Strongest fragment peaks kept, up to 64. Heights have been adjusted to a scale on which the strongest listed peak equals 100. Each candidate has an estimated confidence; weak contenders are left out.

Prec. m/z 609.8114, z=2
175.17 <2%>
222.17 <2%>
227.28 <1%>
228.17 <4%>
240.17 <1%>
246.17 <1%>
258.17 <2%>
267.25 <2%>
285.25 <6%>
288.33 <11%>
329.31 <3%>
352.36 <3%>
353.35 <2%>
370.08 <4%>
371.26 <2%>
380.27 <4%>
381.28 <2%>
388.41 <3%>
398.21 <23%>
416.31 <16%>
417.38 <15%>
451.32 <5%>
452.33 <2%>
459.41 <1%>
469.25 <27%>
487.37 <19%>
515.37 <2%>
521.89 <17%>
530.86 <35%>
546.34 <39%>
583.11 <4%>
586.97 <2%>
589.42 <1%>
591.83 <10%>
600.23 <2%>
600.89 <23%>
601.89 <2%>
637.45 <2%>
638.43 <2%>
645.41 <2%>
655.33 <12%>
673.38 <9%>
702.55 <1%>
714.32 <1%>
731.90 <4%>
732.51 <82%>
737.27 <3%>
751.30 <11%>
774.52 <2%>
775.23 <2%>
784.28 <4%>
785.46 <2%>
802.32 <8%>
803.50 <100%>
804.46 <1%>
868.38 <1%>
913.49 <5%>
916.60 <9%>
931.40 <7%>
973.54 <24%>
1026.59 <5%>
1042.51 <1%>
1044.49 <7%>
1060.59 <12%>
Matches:
  SASGLAWEELR: very strong, 99%
Modifications: none
Molecular formula: C53H83N15O18
Monoisotopic mass: 1217.6041 Da
Mass error: +3.4 ppm
Intensity explained: 81%
Bonds covered: 9 of 10
Species: Rhizobium leguminosarum
Identified fragments: 803.50 [y6], 732.51 [y5], 546.34 [y4], 530.86 [y9²⁺], 469.25 [b6-H2O], 973.54 [y8], 600.89 [precursor-H2O²⁺], 398.21 [b5-H2O], 487.37 [b6], 521.89 [y9-H2O²⁺], 416.31 [b5], 655.33 [b7-H2O], 1060.59 [y9], 288.33 [y2], 673.38 [b7], 916.60 [y7], 802.32 [b8], 931.40 [b9], 1044.49 [b10], 285.25 [b4-H2O], 1026.59 [b10-H2O], 913.49 [b9-H2O], 228.17 [b3-H2O], 804.46 [y6 isotope]

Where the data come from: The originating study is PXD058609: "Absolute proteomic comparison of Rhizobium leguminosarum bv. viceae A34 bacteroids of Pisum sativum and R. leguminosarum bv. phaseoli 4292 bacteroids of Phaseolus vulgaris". The sample: material: root nodule bacteroids. Enzyme: trypsin. Instrument and fragmentation method: LTQ Orbitrap, CID. MS2 resolution: low (0.5 m/z tolerance).